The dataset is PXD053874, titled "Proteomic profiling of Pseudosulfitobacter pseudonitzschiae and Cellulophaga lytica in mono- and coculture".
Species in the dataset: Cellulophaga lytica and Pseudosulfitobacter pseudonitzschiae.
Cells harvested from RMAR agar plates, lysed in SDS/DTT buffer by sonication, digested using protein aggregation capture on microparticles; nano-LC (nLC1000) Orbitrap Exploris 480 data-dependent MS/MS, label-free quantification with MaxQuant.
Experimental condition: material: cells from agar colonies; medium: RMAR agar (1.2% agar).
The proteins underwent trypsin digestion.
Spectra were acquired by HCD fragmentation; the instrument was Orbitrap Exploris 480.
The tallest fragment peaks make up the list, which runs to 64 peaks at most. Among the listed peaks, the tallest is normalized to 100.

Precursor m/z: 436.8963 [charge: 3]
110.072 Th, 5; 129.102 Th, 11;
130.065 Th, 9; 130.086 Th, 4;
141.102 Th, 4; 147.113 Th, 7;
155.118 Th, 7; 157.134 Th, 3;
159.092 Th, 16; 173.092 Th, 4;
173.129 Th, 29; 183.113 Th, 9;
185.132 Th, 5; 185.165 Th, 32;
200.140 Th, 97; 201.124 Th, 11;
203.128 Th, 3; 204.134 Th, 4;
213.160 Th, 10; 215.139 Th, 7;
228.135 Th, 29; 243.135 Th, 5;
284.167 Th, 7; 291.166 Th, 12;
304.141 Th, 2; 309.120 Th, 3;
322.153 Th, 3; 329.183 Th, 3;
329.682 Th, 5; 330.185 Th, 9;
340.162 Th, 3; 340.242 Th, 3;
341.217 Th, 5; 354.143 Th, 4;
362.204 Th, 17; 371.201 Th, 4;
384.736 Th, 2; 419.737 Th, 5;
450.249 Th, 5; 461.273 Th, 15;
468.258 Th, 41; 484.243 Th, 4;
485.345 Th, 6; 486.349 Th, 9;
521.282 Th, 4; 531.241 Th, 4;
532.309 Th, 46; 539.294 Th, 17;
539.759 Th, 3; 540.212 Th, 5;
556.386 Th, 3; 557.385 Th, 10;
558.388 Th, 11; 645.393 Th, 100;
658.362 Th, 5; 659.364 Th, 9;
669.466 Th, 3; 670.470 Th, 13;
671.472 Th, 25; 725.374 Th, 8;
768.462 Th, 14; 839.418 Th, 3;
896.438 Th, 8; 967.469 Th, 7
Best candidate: VLEAGNWAPSHK (99%)
Modified residues: none | Molecular formula: C59H89N17O17 | Protein: Putative NAD(P)H nitroreductase (Celly_0850, F0RCZ5) | Organism: Cellulophaga lytica | Neutral mass: 1307.667 Da
What each peak is:
| m/z | ion |
|---|---|
| 110.07 | imm(H) |
| 129.10 | y1-H2O |
| 130.09 | y1-NH3 |
| 147.11 | y1 |
| 159.09 | imm(W) |
| 185.17 | a2 |
| 213.16 | b2 |
| 304.14 | internal PSH-H2O |
| 322.15 | internal PSH |
| 371.20 | y3 |
| 450.25 | y4-H2O |
| 468.26 | y4 |
| 484.24 | y9 2+ |
| 521.28 | y5-H2O |
| 539.29 | y5 |
| 539.76 | y10-H2O 2+ |
| 725.37 | y6 |
| 839.42 | y7 |
| 896.44 | y8 |
| 967.47 | y9 |
Probable co-eluting peptide: NIIAVASGK, charge 2, m/z 436.76; its peaks: y2 204.13, b2 228.14, y3 291.17, b3 341.22, y4 362.20, y5 461.27, y6 532.31, y7 645.39